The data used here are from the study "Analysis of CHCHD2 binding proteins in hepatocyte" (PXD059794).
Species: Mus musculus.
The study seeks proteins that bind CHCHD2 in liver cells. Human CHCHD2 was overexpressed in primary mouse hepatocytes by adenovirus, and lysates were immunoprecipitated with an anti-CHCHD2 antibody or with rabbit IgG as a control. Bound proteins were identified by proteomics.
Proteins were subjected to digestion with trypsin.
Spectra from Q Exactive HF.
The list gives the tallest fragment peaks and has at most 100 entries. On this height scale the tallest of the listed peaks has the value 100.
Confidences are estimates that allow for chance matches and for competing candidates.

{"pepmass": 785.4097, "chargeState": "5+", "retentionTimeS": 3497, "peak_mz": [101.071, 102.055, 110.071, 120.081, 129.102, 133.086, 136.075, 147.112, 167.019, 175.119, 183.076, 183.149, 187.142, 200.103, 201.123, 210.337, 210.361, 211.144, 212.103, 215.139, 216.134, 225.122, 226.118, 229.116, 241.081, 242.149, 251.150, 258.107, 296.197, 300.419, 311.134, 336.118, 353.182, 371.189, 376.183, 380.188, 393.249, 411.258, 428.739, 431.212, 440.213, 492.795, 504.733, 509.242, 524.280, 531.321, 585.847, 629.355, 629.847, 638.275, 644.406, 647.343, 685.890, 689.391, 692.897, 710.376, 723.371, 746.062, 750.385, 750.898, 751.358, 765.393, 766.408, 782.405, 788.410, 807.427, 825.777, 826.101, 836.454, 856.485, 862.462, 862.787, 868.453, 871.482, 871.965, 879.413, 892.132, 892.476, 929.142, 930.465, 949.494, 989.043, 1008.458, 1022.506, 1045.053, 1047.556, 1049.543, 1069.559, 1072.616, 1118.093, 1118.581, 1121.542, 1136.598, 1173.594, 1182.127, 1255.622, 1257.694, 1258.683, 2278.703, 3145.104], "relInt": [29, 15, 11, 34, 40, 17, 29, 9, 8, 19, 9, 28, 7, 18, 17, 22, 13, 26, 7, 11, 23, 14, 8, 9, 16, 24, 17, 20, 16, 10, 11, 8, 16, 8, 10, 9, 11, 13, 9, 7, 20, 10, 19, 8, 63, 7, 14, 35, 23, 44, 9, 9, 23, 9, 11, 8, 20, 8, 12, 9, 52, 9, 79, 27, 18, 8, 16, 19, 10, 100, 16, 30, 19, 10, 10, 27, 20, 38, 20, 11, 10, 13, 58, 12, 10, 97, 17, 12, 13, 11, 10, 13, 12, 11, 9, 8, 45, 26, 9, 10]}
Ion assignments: no ion series assigned
What it could be: no peptide assigned
Neutral mass: 3922.012 Da